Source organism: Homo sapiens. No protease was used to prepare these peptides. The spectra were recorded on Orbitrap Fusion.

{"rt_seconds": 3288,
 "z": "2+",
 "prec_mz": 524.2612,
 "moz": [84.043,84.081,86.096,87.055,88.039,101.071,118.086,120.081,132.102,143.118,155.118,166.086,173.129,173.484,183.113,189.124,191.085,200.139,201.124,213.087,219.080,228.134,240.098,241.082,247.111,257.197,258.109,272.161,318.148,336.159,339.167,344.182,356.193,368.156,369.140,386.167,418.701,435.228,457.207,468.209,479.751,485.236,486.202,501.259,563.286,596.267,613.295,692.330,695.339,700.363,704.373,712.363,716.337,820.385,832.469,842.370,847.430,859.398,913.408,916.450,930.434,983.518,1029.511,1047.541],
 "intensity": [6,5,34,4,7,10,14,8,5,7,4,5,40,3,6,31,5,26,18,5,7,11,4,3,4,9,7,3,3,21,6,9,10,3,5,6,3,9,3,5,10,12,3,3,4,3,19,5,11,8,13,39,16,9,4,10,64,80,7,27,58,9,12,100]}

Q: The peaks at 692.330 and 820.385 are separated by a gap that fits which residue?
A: Between the peaks lies a gap of 128.055, matching glutamine (Q), for which the residue mass is 128.059.

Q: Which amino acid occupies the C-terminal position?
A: V (valine).

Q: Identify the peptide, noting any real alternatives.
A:
- NLQEQVM[+15.9949]AV | near certain, 99%

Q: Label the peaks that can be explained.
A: 118.086 = y1, 189.124 = y2, 336.159 = y3, 435.228 = y4, 563.286 = y5, 692.330 = y6, 820.385 = y7, 228.134 = b2, 356.193 = b3, 485.236 = b4, 613.295 = b5, 712.363 = b6, 859.398 = b7, 930.434 = b8, 272.161 = y3-CH4SO, 318.148 = y3-H2O, 916.450 = y8-NH3, 339.167 = b3-NH3, 468.209 = b4-NH3, 596.267 = b5-NH3, 695.339 = b6-NH3, 842.370 = b7-NH3, 913.408 = b8-NH3, 87.055 = a1, 200.139 = a2, 191.085 = internal M[+15.9949]A-CO, 219.080 = internal M[+15.9949]A, 240.098 = internal QE-H2O, 247.111 = internal VM[+15.9949], 258.109 = internal QE, 368.156 = internal QEQ-H2O, 386.167 = internal QEQ, 84.043 = immonium E-H2O, 86.096 = immonium L/I, 101.071 = immonium Q